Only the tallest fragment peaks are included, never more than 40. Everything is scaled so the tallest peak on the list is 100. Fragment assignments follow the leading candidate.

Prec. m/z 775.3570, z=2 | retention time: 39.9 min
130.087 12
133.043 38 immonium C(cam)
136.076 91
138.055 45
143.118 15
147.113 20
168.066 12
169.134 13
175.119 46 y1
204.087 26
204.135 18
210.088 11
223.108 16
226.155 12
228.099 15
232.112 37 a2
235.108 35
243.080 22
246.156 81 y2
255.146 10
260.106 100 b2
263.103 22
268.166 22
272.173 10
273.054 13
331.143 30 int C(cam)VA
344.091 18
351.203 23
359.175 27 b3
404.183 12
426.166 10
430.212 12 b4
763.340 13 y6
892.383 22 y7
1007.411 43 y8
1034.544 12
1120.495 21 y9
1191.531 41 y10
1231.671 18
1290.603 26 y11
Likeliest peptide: VC(cam)VAIDEC(cam)ELDAR
Assignment confidence: high
PTMs: carbamidomethylation on C2 and carbamidomethylation on C8 | Intensity explained: 50% | Bonds covered: 8 of 12 | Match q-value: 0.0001 | Species: Equus caballus | Observed mass: 1548.699 Da

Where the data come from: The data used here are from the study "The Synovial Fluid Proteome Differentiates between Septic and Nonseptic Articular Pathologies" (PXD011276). The sample was taken from Equus caballus. Sample conditions: material: synovial fluid; health: healthy; collection: post mortem, abattoir; extract: ProteoMiner low-abundance protein enrichment, on-bead tryptic digest. Protease: trypsin. Run on Q Exactive.